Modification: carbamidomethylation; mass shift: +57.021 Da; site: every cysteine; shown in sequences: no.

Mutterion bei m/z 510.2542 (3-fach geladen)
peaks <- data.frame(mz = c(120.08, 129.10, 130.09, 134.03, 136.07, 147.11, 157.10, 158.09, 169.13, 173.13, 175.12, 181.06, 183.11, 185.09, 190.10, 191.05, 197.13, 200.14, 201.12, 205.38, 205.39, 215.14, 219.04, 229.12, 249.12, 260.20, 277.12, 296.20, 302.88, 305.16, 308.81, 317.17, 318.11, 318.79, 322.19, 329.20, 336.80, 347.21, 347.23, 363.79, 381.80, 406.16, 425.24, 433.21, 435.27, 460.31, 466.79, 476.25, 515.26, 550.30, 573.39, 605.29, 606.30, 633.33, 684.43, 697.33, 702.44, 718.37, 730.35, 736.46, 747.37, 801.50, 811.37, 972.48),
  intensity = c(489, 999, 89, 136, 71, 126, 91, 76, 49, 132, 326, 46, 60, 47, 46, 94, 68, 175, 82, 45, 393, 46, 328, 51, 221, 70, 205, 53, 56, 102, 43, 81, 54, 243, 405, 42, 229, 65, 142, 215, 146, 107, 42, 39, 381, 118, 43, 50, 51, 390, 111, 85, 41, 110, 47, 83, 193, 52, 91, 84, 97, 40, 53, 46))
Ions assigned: 120.08 = F immonium, 158.09 = y1-NH3, 175.12 = y1, 183.11 = b2-NH3, 200.14 = b2, 305.16 = y2-NH3, 322.19 = y2, 329.20 = b3-H2O, 347.21 = b3, 406.16 = int(FEE), 435.27 = y3, 476.25 = b4, 550.30 = y4, 605.29 = b5, 633.33 = y5-CH4SO, 697.33 = y5, 718.37 = b6, 747.37 = y6-CH4SO, 811.37 = y6
Call: AKFEELNM(ox)DLFR - confident, 99%
Modified residues: oxidation on M8; Error: +1.0 ppm; Share of listed intensity explained: 36%; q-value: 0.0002; Organism: Mus musculus; Observed mass: 1527.741 Da

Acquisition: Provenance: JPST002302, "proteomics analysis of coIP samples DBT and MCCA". Biological source: Mus musculus. Conditions of this sample: treatment: anti-DBT antibody pull-down. Digested with trypsin. For these measurements the instrument was Q Exactive and fragmentation was done by HCD.